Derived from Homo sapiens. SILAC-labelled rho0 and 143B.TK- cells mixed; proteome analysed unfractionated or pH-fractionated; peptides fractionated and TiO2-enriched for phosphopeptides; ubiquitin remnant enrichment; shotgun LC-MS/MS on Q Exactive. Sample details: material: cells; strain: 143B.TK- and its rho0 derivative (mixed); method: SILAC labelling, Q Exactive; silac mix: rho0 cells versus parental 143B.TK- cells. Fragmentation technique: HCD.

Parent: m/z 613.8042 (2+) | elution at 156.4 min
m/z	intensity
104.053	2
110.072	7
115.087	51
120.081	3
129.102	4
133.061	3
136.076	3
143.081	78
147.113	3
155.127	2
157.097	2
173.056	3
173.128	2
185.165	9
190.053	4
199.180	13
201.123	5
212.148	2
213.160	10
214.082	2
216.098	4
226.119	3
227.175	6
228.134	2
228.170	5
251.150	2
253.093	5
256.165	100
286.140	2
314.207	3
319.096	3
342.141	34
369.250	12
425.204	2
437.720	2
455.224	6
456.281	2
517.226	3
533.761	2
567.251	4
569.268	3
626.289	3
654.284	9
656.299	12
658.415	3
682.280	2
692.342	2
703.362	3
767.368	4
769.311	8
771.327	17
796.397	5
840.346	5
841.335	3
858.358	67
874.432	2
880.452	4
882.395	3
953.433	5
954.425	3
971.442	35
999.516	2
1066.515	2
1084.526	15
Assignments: 342.14 (y(3) +HDA) | 455.22 (y(4) +L) | 569.27 (y(5) +N) | 656.30 (y(6) +S) | 771.33 (y(7) +D) | 858.36 (y(8) +S) | 971.44 (y(9) +L) | 1084.53 (y(10) +L) | 143.08 (b(1) +(carb)-V) | 256.17 (b(2) +L) | 369.25 (b(3) +L) | 456.28 (b(4) +S) | 840.35 (y(8)-H2O) | 841.34 (y(8)-NH3) | 953.43 (y(9)-H2O) | 954.43 (y(9)-NH3) | 1066.52 (y(10)-H2O) | 533.76 (y(10)-H2O^2) | 115.09 (a(1)) | 228.17 (a(2)) | 173.13 (internal LS-CO) | 199.18 (internal LL-CO) | 201.12 (internal LS) | 227.18 (internal LL) | 228.13 (internal NL) | 251.15 (internal LH) | 253.09 (internal HD) | 314.21 (internal LLS) | 110.07 (imm. H)
ID: (carb)-VLLSDSNLHDA (confidence 99%)
Monoisotopic mass: 1225.5939 Da
Explained intensity: 80%
From protein: Anamorsin (CIAPIN1, Q6FI81)
Residues: 302-312